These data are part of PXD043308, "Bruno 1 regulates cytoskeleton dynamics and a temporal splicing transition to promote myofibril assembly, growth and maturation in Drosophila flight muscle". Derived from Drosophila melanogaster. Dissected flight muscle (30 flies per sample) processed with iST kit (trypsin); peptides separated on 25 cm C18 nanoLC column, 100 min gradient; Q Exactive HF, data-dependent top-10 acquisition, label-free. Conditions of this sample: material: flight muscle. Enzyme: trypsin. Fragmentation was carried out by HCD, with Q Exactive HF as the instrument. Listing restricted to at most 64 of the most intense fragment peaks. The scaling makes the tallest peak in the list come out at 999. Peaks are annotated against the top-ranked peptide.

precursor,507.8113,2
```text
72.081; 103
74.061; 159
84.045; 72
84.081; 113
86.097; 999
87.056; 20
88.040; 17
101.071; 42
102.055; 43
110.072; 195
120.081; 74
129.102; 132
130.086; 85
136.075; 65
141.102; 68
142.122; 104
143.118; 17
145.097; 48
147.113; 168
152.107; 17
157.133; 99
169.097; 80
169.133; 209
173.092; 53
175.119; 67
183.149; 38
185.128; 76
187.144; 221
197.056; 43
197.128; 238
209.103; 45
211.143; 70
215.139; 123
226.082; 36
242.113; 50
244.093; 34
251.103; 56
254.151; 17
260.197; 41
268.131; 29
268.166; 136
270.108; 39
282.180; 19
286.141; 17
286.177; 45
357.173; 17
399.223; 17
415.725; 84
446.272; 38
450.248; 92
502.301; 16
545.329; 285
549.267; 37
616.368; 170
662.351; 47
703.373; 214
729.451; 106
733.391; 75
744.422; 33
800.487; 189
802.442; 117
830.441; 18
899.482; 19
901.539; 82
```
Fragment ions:
86.097 → L/I immonium
545.329 → y5
197.128 → b2-H2O
187.144 → a2
800.487 → y8
616.368 → y6
147.113 → y1
74.061 → T immonium
268.166 → b3-H2O
129.102 → y1-H2O
215.139 → b2
84.081 → K-NH3 immonium
729.451 → y7
157.133 → int(AL-CO)
130.086 → y1-NH3
901.539 → y9
169.097 → int(AP)
185.128 → int(AL)
141.102 → int(AP-CO)
173.092 → int(TA)
145.097 → int(TA-CO)
286.177 → b3
260.197 → y2
268.131 → int(PST-H2O)
282.180 → int(LAP)
399.223 → int(PSTI)
286.141 → int(PST)
Leading candidate: ITALAPSTIK 0.99
PTMs: none | Backbone bonds with an ion: 7 of 9 | Neutral mass: 1013.608 Da | Stretches of unproven order: P6-T8